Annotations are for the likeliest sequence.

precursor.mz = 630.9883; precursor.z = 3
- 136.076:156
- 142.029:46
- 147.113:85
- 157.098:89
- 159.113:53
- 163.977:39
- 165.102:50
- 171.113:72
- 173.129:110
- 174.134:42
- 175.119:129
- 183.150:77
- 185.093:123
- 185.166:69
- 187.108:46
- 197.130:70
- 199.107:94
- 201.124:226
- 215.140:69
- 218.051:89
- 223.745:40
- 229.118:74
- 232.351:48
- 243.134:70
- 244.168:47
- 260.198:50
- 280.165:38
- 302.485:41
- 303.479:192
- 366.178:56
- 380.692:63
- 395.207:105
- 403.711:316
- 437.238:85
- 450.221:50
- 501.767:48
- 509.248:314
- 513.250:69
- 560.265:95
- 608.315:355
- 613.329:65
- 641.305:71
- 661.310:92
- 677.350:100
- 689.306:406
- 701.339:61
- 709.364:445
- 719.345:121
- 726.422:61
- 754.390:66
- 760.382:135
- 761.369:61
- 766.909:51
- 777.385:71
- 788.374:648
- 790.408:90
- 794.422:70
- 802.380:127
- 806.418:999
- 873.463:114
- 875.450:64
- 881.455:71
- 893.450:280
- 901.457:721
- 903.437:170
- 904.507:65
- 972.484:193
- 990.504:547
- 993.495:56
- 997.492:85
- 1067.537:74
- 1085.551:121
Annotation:
imm. Y: 136.076
PS-CO internal: 157.098
PT-CO internal: 171.113
TV-CO internal: 173.129
y1: 175.119
PS internal: 185.093
PT internal: 199.107
TV internal: 201.124
EV internal: 229.118
HEV internal: 366.178
y3: 395.207
y7++: 403.711
y4: 509.248
FHEV internal: 513.250
b4: 560.265
y5: 608.315
a5: 661.310
b5: 689.306
y6: 709.364
a6: 760.382
b14++: 777.385
b6: 788.374
y7: 806.418
a7: 873.463
y8-H2O: 875.450
y8: 893.450
b7: 901.457
y9-H2O: 972.484
y9: 990.504
b9-H2O: 1067.537
b9: 1085.551
Rank 1: FQFHEVLPSPTVNGYR 99%
Elemental formula: C88H127N23O24
Theoretical neutral mass: 1889.9424 Da
Error: +0.3 ppm
Matched intensity: 72%
Bond coverage: 12 of 15
Neutral mass: 1889.943 Da
Order taken from the database: F1-H4

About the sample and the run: The sample originates from Drosophila melanogaster. The sample: material: cultured cells; medium: Schneider's Drosophila medium; time: 48 h. The digestion used trypsin. The peptide ions were fragmented by HCD; the mass spectrometer was Q Exactive HF.